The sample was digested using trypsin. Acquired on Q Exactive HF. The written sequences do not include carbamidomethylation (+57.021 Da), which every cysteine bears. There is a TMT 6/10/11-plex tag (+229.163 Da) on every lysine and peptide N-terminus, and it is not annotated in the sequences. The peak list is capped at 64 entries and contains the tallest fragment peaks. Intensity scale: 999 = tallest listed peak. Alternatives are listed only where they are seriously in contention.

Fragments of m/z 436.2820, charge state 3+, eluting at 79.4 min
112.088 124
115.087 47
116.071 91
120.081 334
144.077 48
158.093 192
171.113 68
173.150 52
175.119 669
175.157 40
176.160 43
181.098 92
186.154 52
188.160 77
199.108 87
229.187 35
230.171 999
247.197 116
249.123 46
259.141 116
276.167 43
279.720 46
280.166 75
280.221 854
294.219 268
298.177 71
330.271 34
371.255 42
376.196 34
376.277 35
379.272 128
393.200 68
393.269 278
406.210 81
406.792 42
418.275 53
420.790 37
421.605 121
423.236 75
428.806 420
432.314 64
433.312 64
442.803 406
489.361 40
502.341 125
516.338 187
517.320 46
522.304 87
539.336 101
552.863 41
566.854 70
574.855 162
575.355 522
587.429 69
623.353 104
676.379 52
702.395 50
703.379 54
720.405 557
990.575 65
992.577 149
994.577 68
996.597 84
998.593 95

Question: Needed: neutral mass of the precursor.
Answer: Multiplying (m/z − 1.00728) by 3 gives a neutral mass of 1305.824 Da.

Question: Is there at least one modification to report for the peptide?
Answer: No.

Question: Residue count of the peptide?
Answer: Its length is 7 residues.

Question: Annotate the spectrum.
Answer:
imm(R-NH3) 112.088
imm(F) 120.081
y1-NH3 158.093
y1 175.119
whole tag 230.171
y2-NH3 259.141
y2 276.167
internal PTV-H2O 280.166
b1^2+ 294.219
internal PTV 298.177
b3^2+ 393.269
y3-NH3 406.210
y3 423.236
b4^2+ 442.803
b5^2+ 516.338
y4 522.304
b1 587.429
y5 623.353
y6-H2O 702.395
y6-NH3 703.379
y6 720.405

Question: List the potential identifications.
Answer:
  KPTVFTR	99%

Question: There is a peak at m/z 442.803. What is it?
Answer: m/z 442.803 corresponds to b4^2+, i.e. the first 4 residues (KPTV), charge 2+.

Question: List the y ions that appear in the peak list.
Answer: y1, y2, y3, y4, y5 and y6.

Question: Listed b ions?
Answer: b1, b3, b4 and b5.

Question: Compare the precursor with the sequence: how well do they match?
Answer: Compared with the calculated m/z (436.2798), the error amounts to +5.1 ppm.